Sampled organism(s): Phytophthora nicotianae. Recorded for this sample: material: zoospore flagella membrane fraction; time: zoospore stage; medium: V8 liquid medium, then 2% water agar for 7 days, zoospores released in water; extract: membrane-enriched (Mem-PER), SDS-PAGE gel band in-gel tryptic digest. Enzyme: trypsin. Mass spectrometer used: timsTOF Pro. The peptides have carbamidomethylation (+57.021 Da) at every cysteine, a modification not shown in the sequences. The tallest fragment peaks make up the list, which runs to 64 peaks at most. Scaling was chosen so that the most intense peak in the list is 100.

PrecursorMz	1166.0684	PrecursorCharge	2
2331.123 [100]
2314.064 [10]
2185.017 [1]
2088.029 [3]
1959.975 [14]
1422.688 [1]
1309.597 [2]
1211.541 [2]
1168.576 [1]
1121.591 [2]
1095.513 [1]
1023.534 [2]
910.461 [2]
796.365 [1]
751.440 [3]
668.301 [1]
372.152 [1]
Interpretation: DQQPQAQLLVDNDDEGATFVK (probable, 90%)
PTMs: none
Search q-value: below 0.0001
Neutral mass: 2330.122 Da
Peak identities:
ion	m/z
precursor	2331.123
y18	1959.975
y19	2088.029
b10	1121.591
y12	1309.597
b6	668.301
y10	1095.513
y13	1422.688
b7	796.365
b20	2185.017
b3	372.152